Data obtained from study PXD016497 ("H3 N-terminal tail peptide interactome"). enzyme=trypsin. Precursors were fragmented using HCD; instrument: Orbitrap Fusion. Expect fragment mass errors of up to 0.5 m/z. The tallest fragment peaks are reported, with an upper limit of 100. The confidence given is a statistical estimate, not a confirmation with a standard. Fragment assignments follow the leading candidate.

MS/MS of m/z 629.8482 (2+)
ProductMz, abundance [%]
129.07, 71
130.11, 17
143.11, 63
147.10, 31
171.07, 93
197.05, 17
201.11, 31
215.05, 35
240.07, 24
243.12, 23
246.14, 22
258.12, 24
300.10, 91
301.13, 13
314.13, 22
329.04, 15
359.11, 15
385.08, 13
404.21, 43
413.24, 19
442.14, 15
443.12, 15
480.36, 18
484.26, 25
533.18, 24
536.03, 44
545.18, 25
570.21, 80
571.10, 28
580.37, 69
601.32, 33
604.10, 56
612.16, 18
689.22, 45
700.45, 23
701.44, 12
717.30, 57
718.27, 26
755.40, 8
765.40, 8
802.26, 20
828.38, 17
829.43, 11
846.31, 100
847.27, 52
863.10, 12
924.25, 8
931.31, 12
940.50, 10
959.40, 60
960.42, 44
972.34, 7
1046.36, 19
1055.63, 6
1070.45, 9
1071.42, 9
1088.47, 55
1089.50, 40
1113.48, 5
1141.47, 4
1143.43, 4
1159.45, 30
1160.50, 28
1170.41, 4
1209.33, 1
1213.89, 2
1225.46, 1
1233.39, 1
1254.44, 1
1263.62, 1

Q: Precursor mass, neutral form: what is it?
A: 1257.682 Da, obtained as 2 × (m/z − 1.00728).

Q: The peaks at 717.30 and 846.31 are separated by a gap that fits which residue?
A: Spacing 129.01 -> glutamate (E), residue mass 129.04.

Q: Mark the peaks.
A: 147.10 is y1, 404.21 is y3, 533.18 is y4, 604.10 is y5, 717.30 is y6, 359.11 is y6²⁺, 846.31 is y7, 959.40 is y8, 480.36 is y8²⁺, 1088.47 is y9, 1159.45 is y10, 580.37 is y10²⁺, 171.07 is b2, 300.10 is b3, 413.24 is b4, 129.07 is y1-H2O, 258.12 is y2-H2O, 828.38 is y7-H2O, 1070.45 is y9-H2O, 1071.42 is y9-NH3, 1141.47 is y10-H2O, 143.11 is a2, 385.08 is a4, 718.27 is y6 M+1, 829.43 is y7-H2O M+1, 847.27 is y7 M+1, 960.42 is y8 M+1, 1089.50 is y9 M+1

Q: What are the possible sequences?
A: VAEIELAEKEK [very strong, 99%]

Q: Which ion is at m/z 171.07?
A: Peak m/z 171.07 -> b2: the first 2 residues (VA), charge 1+.

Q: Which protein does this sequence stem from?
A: T-complex protein 1 subunit beta (cct2.S, Q8AVB7), residues 264 to 274; the same sequence is also encoded elsewhere (other genes: 1).

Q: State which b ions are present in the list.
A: b2, b3 and b4.